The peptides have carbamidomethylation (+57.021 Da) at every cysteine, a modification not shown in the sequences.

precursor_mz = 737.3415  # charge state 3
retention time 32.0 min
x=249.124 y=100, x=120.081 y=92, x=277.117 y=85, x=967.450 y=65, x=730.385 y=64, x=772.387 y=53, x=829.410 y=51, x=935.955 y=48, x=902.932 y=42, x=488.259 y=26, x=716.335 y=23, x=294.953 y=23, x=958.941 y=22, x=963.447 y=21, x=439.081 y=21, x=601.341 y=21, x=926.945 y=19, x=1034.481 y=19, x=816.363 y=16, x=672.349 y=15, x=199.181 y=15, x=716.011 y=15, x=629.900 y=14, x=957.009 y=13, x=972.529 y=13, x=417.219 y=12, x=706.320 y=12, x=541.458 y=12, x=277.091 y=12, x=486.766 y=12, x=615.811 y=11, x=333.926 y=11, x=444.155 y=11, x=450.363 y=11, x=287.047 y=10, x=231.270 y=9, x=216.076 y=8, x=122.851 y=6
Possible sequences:
#1 FEEM[+15.9949]NAELEENKELAQNR [near certain, 99%]
PTMs: oxidation on M4; Mass error: +3.1 ppm; Intensity explained: 68%; Cleavages seen: 11 of 17; From protein: E3 ubiquitin-protein ligase BRE1A (RNF20, Q5VTR2); Location: 325-342; Organism: Homo sapiens; Neutral mass: 2209.003 Da; Residues whose order the peaks leave open: F1-E2, A6-E7, N11-K12, Q16-R18
Fragment assignments:
120.081,F immonium
249.124,a2
277.117,b2
417.219,y3
486.766,y8^2+
488.259,y4
601.341,y5
615.811,y10^2+
672.349,y11^2+
716.011,parent-CH4SO^3+
730.385,y6
772.387,y13^2+
829.410,y14^2+
902.932,y15^2+
958.941,y16-NH3^2+
967.450,y16^2+
972.529,y8

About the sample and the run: Species: Homo sapiens. The digesting enzyme was trypsin. Fragmentation | HCD.